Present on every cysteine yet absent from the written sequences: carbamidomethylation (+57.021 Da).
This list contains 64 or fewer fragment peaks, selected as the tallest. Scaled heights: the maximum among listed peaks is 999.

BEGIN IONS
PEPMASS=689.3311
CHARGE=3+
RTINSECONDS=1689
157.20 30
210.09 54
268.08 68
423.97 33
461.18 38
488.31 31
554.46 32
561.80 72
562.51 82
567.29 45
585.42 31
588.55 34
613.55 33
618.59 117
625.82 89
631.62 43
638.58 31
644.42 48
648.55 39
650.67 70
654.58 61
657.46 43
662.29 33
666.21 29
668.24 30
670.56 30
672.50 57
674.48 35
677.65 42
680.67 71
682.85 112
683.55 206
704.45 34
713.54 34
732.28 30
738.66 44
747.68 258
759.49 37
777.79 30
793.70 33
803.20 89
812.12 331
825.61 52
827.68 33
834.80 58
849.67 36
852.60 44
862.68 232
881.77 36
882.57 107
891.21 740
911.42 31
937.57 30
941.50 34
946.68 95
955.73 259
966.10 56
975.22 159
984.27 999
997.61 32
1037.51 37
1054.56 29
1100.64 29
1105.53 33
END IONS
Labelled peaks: 975.22 (y9), 618.59 (y11(2+)), 682.85 (y12(2+)), 747.68 (y13(2+)), 812.12 (y14(2+)), 862.68 (y15(2+)), 891.21 (y16(2+)), 955.73 (y17(2+)), 984.27 (y18(2+)), 683.55 (prec-18(3+))
Rank 1: VGEGTEEEIFERQGSGSVR (99%)
Mods: none | Calculated mass: 2064.9712 Da | Error: +0.1 ppm | Share of listed intensity explained: 58% | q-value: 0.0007 | Neutral mass: 2064.971 Da

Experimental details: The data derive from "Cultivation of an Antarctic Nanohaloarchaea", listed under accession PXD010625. Conditions of this sample: run type: fraction series; organism: Candidatus Nanohaloarchaeum antarcticus with Halorubrum lacusprofundi (enrichment co-culture); material: cells (whole cell protein extract); extract: SDS-PAGE gel slice, in-gel trypsin digest; fraction: gel slice below 52 kDa. Peptides were produced with trypsin as the protease. Spectrometer: Orbitrap Fusion Lumos. MS2 resolution: low (0.5 m/z tolerance).